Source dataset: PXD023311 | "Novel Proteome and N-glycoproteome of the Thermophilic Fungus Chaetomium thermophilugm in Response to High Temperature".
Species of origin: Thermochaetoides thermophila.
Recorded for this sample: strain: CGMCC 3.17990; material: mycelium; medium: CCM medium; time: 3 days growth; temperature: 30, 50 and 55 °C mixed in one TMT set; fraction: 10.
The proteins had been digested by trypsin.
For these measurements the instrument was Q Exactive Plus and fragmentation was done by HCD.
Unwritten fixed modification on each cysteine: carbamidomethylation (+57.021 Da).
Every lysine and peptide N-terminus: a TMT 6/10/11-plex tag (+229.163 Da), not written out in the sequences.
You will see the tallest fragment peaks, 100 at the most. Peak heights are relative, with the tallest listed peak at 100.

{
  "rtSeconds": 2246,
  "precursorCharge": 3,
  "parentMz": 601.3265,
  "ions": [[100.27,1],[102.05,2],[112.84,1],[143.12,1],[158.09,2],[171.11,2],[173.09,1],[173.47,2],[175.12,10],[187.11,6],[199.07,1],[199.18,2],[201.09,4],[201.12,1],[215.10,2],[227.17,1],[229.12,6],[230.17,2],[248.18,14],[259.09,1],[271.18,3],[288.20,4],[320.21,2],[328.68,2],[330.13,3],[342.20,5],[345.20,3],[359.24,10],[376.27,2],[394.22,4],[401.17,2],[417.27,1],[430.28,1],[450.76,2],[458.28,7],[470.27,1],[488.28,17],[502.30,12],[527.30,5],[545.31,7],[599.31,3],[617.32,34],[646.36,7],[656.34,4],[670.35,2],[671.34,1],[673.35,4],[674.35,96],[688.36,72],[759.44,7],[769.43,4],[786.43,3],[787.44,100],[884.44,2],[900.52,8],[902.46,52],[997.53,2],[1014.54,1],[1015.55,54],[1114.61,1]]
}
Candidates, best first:
  DISELLDVAEEALR (very strong)
Formula: C75[13C]4H133N18[15N]O28; Intensity explained: 92%; Cleavages seen: 13 of 13; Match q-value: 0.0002; Precursor neutral mass: 1800.958 Da
Ions assigned:
102.05  Imm-E
143.12  VA-CO internal
158.09  y1-NH3
171.11  VA internal
173.09  AE-CO internal
175.12  y1
187.11  DV-CO internal
199.18  LL-CO internal
201.09  AE internal
201.12  IS internal
215.10  DV internal
227.17  LL internal
229.12  LD internal
230.17  cleaved tag
259.09  EE internal
271.18  y2-NH3
288.20  y2
330.13  AEE internal
342.20  LLD internal
345.20  b1
359.24  y3
394.22  y7 2+
401.17  AEEA internal
430.28  a2
458.28  b2
470.27  y4-H2O
488.28  y4
527.30  b3-H2O
545.31  b3
599.31  y5-H2O
617.32  y5
646.36  a4
656.34  b4-H2O
670.35  y6-H2O
674.35  b4
688.36  y6
759.44  a5
769.43  b5-H2O
787.44  b5
884.44  y8-H2O
900.52  b6
902.46  y8
997.53  b7-H2O
1015.55  b7
1114.61  b8